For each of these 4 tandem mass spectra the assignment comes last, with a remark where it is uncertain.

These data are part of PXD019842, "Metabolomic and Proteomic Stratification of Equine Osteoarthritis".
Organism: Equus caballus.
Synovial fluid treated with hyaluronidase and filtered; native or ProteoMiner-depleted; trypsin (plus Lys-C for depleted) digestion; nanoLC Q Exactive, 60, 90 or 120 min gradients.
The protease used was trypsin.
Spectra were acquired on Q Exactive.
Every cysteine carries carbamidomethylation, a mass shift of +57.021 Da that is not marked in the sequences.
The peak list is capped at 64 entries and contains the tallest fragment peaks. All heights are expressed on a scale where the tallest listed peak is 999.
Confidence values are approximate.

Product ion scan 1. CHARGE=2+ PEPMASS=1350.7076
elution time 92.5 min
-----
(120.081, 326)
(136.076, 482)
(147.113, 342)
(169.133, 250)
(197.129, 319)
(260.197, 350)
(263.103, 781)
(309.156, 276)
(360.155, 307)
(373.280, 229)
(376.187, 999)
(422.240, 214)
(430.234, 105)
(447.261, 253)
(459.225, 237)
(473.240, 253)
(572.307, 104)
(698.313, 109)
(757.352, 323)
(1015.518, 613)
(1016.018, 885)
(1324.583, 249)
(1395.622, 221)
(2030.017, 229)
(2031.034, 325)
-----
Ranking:
#1 FDLVPVPPNLYGDFFTGDAYVILK [90%]
Marked peaks: [(147.113, "y1"), (260.197, "y2"), (373.280, "y3"), (2030.017, "y18"), (1015.518, "y18^2+"), (263.103, "b2"), (376.187, "b3"), (572.307, "b5"), (169.133, "int. VP-CO"), (197.129, "int. VP"), (309.156, "int. PPN"), (422.240, "int. PPNL"), (447.261, "int. AYVI"), (120.081, "imm F"), (136.076, "imm Y"), (1016.018, "y18^2+ M+1"), (2031.034, "y18 M+1")]

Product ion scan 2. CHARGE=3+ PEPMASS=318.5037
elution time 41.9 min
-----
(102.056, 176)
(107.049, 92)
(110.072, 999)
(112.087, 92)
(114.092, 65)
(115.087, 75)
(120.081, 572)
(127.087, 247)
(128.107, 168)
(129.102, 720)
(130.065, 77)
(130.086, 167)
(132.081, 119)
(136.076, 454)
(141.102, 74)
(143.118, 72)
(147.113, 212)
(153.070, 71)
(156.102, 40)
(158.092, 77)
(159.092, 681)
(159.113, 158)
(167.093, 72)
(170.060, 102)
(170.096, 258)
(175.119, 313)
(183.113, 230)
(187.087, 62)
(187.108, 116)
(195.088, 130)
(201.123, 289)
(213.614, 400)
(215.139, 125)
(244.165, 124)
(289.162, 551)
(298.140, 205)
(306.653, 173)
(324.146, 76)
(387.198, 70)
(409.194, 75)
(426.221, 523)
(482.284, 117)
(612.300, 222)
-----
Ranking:
#1 LEVWHGGR [99%]
Marked peaks: [(175.119, "y1"), (289.162, "y3"), (426.221, "y4"), (213.614, "y4^2+"), (612.300, "y5"), (306.653, "y5^2+"), (158.092, "y1-NH3"), (409.194, "y4-NH3"), (298.140, "y5-NH3^2+"), (215.139, "a2"), (167.093, "int. HG-CO"), (195.088, "int. HG"), (324.146, "int. WH"), (102.056, "imm E"), (110.072, "imm H"), (112.087, "imm R-NH3"), (159.092, "imm W")]

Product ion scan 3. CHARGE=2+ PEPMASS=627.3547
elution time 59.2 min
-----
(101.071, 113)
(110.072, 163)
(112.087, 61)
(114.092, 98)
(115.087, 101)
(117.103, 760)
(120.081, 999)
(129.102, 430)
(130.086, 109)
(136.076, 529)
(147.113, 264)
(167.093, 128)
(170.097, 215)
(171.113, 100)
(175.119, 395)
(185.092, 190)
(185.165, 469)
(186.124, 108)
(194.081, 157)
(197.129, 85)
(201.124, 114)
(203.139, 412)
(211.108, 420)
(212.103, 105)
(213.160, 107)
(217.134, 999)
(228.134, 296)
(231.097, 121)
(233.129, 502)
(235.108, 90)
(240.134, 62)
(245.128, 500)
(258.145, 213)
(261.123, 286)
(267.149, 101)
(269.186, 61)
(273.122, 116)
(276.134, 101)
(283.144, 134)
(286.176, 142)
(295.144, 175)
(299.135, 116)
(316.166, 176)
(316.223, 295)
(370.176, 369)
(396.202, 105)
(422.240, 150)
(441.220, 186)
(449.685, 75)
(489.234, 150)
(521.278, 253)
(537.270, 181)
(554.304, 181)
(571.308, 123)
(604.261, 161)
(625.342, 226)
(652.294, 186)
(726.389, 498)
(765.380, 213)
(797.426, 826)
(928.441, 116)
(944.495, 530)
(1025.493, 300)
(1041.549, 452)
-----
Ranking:
#1 LVPFATALHER [99%]
Marked peaks: [(175.119, "y1"), (441.220, "y3"), (554.304, "y4"), (625.342, "y5"), (726.389, "y6"), (797.426, "y7"), (944.495, "y8"), (1041.549, "y9"), (521.278, "y9^2+"), (213.160, "b2"), (185.165, "a2"), (286.176, "int. TAL"), (316.166, "int. PFA"), (110.072, "imm H"), (112.087, "imm R-NH3"), (120.081, "imm F")]
Likely co-fragmented peptide: VQPYLDDFQK, charge 2, m/z 626.81; its peaks: y1 147.113, b2 228.134, y3 422.240, y4 537.270, y5 652.294, y6 765.380, y7 928.441, y8 1025.493

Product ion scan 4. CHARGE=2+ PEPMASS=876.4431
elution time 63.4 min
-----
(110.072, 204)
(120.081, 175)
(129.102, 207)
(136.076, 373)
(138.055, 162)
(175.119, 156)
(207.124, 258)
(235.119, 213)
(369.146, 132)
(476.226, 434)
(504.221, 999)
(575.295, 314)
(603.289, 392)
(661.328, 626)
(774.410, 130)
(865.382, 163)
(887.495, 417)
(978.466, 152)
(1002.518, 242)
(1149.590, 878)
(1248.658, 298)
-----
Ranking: no confident match